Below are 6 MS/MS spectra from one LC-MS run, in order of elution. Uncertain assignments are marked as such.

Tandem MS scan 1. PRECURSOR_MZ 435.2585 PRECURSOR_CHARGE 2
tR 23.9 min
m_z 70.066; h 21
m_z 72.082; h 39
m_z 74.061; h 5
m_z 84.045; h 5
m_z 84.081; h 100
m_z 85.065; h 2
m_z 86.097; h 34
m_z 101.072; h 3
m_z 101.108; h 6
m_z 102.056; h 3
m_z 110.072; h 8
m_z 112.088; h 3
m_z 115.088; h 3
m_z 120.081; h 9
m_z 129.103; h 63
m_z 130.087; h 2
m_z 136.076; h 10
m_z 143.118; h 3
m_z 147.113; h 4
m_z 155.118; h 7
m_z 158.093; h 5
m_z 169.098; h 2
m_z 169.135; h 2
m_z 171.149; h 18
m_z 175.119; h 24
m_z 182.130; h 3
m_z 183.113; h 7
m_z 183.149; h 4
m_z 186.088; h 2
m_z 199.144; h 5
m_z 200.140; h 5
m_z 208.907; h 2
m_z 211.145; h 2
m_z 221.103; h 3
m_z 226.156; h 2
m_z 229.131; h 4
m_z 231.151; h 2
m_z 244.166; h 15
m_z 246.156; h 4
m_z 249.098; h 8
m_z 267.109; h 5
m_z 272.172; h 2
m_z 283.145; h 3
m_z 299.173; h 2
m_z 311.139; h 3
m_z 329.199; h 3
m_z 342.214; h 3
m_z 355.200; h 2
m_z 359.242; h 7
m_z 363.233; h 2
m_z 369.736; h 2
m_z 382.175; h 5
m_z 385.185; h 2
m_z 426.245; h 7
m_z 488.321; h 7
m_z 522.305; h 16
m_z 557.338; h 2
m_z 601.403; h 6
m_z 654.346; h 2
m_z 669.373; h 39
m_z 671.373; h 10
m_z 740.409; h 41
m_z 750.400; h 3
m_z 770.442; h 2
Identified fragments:
| m/z | ion |
|---|---|
| 175.119 | y1 +R |
| 246.156 | y2 +A |
| 359.242 | y3 +I |
| 522.305 | y4 +Y |
| 669.373 | y5 +F |
| 740.409 | y6 +A |
| 200.140 | b2 +KA |
| 158.093 | y1-NH3 |
| 229.131 | y2-NH3 |
| 342.214 | y3-NH3 |
| 182.130 | b2-H2O |
| 183.113 | b2-NH3 |
| 329.199 | b3-H2O |
| 101.108 | a1 |
| 426.245 | precursor-NH3^2+ |
| 382.175 | AFY internal |
| 84.081 | Imm-K-NH3 |
| 86.097 | Imm-L/I |
| 112.088 | Imm-R-NH3 |
| 120.081 | Imm-F |
| 136.076 | Imm-Y |
Possible sequences: {"KAFYIAR selected as M+1": "confident, 99%"}
Explained intensity: 53%
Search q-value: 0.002
Precursor neutral mass: 868.502 Da (M+1 peak)

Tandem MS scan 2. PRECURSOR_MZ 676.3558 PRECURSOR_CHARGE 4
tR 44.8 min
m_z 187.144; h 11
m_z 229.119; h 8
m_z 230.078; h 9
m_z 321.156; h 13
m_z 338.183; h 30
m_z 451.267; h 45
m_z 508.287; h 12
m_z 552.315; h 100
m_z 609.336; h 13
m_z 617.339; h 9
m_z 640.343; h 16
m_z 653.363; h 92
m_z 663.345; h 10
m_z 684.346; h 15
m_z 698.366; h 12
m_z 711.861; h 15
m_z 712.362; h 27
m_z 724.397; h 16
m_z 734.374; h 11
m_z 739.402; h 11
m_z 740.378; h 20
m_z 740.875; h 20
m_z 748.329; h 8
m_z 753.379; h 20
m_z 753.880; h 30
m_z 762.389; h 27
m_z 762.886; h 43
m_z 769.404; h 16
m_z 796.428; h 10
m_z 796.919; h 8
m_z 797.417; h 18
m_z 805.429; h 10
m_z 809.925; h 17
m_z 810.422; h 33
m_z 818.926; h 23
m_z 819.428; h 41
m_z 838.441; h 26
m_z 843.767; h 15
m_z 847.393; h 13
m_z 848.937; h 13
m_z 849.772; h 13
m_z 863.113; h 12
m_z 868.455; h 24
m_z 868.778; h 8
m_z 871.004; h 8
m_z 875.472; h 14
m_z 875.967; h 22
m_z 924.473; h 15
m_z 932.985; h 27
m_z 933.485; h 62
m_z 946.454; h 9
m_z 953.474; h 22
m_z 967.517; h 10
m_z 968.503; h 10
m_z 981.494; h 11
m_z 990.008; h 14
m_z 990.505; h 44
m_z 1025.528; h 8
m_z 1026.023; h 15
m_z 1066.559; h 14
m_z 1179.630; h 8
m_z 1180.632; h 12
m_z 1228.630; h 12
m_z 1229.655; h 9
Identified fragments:
| m/z | ion |
|---|---|
| 338.183 | y2 +YR |
| 451.267 | y3 +L |
| 552.315 | y4 +T |
| 653.363 | y5 +T |
| 724.397 | y6 +A |
| 838.441 | y7 +N |
| 953.474 | y8 +D |
| 1066.559 | y9 +I |
| 1179.630 | y10 +I |
| 640.343 | b6 |
| 739.402 | b7 +V |
| 868.455 | b8 +E |
| 967.517 | b9 +V |
| 1228.630 | b11 +FN |
| 711.861 | b12^2+ +H[+57.0215] |
| 762.389 | b13^2+ +T |
| 818.926 | b14^2+ +I |
| 875.472 | b15^2+ +I |
| 932.985 | b16^2+ +D |
| 990.008 | b17^2+ +N |
| 1025.528 | b18^2+ +A |
| 321.156 | y2-NH3 |
| 753.379 | b13-H2O^2+ |
| 753.880 | b13-NH3^2+ |
| 809.925 | b14-H2O^2+ |
| 810.422 | b14-NH3^2+ |
| 924.473 | b16-NH3^2+ |
| 981.494 | b17-NH3^2+ |
| 229.119 | EV internal |
| 230.078 | DN internal |
| 762.886 | b13^2+ iso1 |
| 819.428 | b14^2+ iso1 |
| 875.967 | b15^2+ iso1 |
| 1026.023 | b18^2+ iso1 |
| 1180.632 | y10 iso1 |
Possible sequences: {"VGTRPEVEVFNH[+57.0215]TIIDNATTLYR": "probable, 90%"}
Explained intensity: 65%
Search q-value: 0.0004
Precursor neutral mass: 2701.394 Da

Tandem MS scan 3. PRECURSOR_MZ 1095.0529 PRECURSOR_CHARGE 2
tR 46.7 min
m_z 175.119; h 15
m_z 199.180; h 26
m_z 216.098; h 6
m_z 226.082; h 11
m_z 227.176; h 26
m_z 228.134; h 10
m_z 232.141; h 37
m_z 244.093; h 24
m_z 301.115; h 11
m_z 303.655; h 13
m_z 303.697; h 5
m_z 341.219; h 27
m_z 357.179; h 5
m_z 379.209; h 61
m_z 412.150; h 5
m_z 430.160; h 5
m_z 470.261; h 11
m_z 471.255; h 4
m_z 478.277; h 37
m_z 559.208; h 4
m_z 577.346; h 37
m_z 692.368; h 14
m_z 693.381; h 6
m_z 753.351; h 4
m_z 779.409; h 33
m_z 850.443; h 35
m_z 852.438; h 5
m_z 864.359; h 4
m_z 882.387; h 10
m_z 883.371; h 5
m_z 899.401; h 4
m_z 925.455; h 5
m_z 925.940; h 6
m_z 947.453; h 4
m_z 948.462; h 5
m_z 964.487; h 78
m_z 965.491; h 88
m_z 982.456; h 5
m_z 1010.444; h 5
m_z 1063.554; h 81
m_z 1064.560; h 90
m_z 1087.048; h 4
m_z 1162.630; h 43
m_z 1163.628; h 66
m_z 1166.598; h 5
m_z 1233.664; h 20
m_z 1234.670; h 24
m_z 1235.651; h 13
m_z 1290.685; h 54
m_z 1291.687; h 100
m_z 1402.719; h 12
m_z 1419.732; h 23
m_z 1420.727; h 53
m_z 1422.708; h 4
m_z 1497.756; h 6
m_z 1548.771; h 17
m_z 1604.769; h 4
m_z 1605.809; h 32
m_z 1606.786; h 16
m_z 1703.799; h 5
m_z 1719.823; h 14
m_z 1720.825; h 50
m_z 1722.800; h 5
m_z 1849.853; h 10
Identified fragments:
| m/z | ion |
|---|---|
| 175.119 | y1 +R |
| 232.141 | y2 +G |
| 379.209 | y3 +F |
| 478.277 | y4 +V |
| 577.346 | y5 +V |
| 692.368 | y6 +D |
| 779.409 | y7 +S |
| 850.443 | y8 +A |
| 964.487 | y9 +N |
| 1063.554 | y10 +V |
| 1162.630 | y11 +V |
| 1233.664 | y12 +A |
| 1290.685 | y13 +G |
| 1419.732 | y14 +E |
| 1548.771 | y15 +Q[+0.9840] |
| 1719.823 | y17 +NG |
| 227.176 | b2 +LL |
| 341.219 | b3 +N |
| 470.261 | b4 +E |
| 899.401 | b8 |
| 947.453 | y9-NH3 |
| 753.351 | b7-NH3 |
| 882.387 | b8-NH3 |
| 1010.444 | b10-NH3 |
| 199.180 | a2 |
| 216.098 | NE-CO internal |
| 226.082 | NE-H2O internal |
| 228.134 | LN internal |
| 244.093 | NE internal |
| 301.115 | ENG internal |
| 357.179 | LNE internal |
| 430.160 | ENGQ[+0.9840] internal |
| 948.462 | y9-NH3 iso1 |
| 965.491 | y9 iso1 |
| 1064.560 | y10 iso1 |
| 1234.670 | y12 iso1 |
Possible sequences: {"LLNENGQ[+0.9840]EGAVVNASDVVFGR": "likely, 80%", "LLNEN[+0.9840]GQEGAVVNASDVVFGR": "unlikely, 15%"}
Too few site-determining ions to place the modification firmly.
Protein: Large ribosomal subunit protein uL4 (rplD, A0A095FSX4)
Precursor neutral mass: 2188.091 Da

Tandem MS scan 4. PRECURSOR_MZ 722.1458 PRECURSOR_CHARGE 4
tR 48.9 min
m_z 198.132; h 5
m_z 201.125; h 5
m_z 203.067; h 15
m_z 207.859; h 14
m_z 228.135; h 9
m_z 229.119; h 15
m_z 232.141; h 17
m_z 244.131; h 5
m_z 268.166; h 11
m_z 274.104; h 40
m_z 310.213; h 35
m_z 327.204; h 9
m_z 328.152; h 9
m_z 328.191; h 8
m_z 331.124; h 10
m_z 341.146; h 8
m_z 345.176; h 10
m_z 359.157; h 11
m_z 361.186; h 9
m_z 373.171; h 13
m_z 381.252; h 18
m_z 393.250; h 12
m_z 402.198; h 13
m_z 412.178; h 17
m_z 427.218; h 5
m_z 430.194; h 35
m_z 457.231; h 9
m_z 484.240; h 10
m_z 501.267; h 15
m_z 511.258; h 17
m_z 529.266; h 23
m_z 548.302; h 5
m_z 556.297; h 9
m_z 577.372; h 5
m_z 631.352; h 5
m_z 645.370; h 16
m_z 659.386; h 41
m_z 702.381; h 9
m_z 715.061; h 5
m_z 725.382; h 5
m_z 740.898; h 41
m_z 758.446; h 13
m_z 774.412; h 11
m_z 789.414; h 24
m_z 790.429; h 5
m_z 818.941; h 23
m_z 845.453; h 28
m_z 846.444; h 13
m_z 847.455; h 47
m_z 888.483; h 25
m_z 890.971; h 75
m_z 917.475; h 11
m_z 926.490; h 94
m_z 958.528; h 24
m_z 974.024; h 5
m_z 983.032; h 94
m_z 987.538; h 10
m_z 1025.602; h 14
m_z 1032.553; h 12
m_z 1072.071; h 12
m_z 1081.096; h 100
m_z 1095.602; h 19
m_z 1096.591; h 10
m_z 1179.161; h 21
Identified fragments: no ion series assigned
Possible sequences: unidentified
Precursor neutral mass: 2884.554 Da

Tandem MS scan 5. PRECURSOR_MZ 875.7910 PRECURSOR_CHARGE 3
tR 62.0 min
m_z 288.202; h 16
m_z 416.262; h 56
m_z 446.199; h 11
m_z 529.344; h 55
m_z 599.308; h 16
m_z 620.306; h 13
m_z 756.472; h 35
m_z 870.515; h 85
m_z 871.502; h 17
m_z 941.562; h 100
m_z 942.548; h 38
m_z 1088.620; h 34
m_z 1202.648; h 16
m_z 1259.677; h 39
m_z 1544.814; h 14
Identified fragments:
| m/z | ion |
|---|---|
| 288.202 | y2 +LR |
| 416.262 | y3 +Q |
| 529.344 | y4 +L |
| 756.472 | y6 +NL |
| 870.515 | y7 +N |
Possible sequences: {"TAISNFFSNLGDLGNMANNLLQLR selected as M+2": "likely, 80%", "another sequence or form": "unlikely, 20%"}
Precursor neutral mass: 2624.351 Da (M+2 peak)

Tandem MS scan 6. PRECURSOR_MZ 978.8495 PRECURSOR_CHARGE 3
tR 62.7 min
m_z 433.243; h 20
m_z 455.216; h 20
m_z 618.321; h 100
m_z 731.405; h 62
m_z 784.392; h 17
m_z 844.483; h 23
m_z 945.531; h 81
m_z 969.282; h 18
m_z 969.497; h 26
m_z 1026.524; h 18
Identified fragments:
| m/z | ion |
|---|---|
| 433.243 | y5 |
| 618.321 | y7 +GQ |
| 731.405 | y8 +L |
| 844.483 | y9 +L |
| 945.531 | y10 +T |
| 1026.524 | b9-NH3 |
| 455.216 | PEID internal |
Possible sequences: {"EQNFALNLLMNPEIDFVTLLGQAGTGK selected as M+1": "possible, 45%", "EQN[+0.9840]FALNLLMNPEIDFVTLLGQAGTGK": "unlikely, 5%", "EQNFALN[+0.9840]LLMNPEIDFVTLLGQAGTGK": "unlikely, 5%", "another sequence or form": "possible, 45%"}
Either deamidation, or the instrument picked a heavier isotope.
Precursor neutral mass: 2933.527 Da (M+1 peak)

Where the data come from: Organism(s): Burkholderia sp. H5.7(2011). Two Burkholderia strains isolated from uranium-contaminated soil were grown in microcosms with or without uranyl nitrate to study how they cope with uranium stress. Cell proteomes from treated and untreated cultures at day 1, the time of maximum uranium depletion, were compared by label-free shotgun proteomics alongside genome sequencing. Sample conditions: strain: SRS-46; genome: SAMN08567954; material: cells; treatment: untreated (no uranium); dose: 0 µM uranium; time: 1 day; medium: 4 M medium with 0.04% yeast extract. Cleaved with trypsin. Analysis was carried out on Q Exactive.